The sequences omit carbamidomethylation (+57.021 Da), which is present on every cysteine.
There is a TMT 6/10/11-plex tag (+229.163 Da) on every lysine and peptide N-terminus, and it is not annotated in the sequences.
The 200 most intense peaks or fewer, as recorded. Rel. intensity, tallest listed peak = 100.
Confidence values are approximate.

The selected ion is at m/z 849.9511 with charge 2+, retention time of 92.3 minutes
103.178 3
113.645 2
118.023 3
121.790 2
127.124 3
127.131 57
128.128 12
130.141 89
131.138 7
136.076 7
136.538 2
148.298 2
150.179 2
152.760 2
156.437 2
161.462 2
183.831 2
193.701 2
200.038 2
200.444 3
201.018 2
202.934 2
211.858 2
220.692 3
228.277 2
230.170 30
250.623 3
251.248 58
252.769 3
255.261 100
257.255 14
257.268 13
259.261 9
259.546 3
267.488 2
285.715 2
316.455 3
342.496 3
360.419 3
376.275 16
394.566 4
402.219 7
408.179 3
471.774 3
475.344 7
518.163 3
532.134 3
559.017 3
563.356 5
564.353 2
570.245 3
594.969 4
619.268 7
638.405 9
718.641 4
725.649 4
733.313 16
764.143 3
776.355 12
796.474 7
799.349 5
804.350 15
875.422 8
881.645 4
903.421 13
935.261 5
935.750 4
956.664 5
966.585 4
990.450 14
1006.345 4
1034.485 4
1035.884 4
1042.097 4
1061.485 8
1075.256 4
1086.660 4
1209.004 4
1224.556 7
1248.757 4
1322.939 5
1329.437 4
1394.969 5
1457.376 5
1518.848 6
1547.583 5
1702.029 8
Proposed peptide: GDGCNAVSAYVK [99%]
Chemical formula: C67[13C]8H121N17[15N]2O23S; Theoretical neutral mass: 1697.8813 Da; Precursor mass error: +3.8 ppm; Organism: Mytilus galloprovincialis; Measured neutral mass: 1697.888 Da; Order not shown by the fragments: G1-D2, G3-C4
Assignments:
  127.124 reporter
  127.131 reporter
  128.128 reporter
  130.141 reporter
  131.138 reporter
  136.076 imm(Y)
  230.170 whole tag
  376.275 y1
  402.219 b2
  475.344 y2
  619.268 b4
  638.405 y3
  733.313 b5
  776.355 a6
  796.474 y5
  804.350 b6
  875.422 a7
  903.421 b7
  966.585 y7
  990.450 b8
  1061.485 b9
  1224.556 b10

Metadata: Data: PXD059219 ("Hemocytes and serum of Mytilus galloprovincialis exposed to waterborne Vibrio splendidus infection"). This one is from Mytilus galloprovincialis. Peptides were produced with trypsin as the protease. Spectra were acquired on LTQ Orbitrap Elite.